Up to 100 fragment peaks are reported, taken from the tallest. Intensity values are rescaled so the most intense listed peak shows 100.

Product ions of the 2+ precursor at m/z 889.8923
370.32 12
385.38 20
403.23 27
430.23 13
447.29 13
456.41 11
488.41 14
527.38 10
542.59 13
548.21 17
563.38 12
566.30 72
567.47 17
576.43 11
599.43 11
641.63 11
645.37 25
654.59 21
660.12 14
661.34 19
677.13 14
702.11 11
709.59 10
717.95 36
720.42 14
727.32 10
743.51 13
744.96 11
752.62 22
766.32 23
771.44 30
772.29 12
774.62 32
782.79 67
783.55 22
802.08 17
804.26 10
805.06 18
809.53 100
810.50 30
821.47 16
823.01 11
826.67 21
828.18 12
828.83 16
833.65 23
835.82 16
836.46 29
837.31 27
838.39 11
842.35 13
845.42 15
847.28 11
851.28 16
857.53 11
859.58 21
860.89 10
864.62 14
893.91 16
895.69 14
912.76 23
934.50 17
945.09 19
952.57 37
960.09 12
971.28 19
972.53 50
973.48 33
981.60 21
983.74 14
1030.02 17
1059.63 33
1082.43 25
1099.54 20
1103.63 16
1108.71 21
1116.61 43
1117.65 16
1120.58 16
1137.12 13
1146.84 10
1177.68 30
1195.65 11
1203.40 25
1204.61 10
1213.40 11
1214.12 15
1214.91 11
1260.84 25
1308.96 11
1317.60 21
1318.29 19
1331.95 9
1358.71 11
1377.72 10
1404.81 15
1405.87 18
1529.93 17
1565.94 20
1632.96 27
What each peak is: no ion series assigned
Peptide: no peptide assigned

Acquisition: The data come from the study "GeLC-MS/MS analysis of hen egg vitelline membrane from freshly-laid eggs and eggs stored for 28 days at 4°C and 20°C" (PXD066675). The specimen is from Gallus gallus. Conditions of this sample: strain: Lohmann Tradition laying hens; material: egg vitelline membrane; time: 28 days storage; treatment: storage at 4 °C. The protein sample was treated with trypsin for digestion. Spectra from LTQ Orbitrap Velos. Fragment m/z values are accurate only to about 0.5.